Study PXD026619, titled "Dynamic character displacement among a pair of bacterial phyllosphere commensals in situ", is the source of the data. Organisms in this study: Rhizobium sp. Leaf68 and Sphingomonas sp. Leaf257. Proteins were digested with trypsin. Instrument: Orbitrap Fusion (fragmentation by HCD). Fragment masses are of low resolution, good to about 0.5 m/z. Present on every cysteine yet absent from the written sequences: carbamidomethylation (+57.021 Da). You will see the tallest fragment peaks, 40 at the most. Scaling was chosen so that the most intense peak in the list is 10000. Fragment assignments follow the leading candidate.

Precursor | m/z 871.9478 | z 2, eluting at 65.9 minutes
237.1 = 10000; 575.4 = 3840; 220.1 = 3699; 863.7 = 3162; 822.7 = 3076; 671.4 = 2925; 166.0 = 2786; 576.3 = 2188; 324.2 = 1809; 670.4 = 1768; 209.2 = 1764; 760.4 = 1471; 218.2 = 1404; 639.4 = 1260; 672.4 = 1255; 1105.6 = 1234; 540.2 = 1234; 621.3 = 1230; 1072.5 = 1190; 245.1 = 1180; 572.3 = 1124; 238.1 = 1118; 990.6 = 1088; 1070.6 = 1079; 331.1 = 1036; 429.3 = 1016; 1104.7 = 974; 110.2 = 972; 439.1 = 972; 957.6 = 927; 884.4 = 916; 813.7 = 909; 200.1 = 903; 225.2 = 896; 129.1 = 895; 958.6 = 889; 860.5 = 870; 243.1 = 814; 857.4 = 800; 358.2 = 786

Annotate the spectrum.
218.2 (y2); 331.1 (y3); 575.4 (y5); 760.4 (y7); 990.6 (y9); 1104.7 (y10); 822.7 (y15++); 237.1 (b2); 324.2 (b3); 439.1 (b4); 540.2 (b5); 639.4 (b6); 884.4 (b8); 129.1 (y1-H2O); 200.1 (y2-H2O); 621.3 (b6-H2O); 209.2 (a2); 110.2 (imm(H))

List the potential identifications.
VHSDTVNMVNAPFLAK, 99%

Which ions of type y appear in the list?
y2, y3, y5, y7, y9, y10 and y15.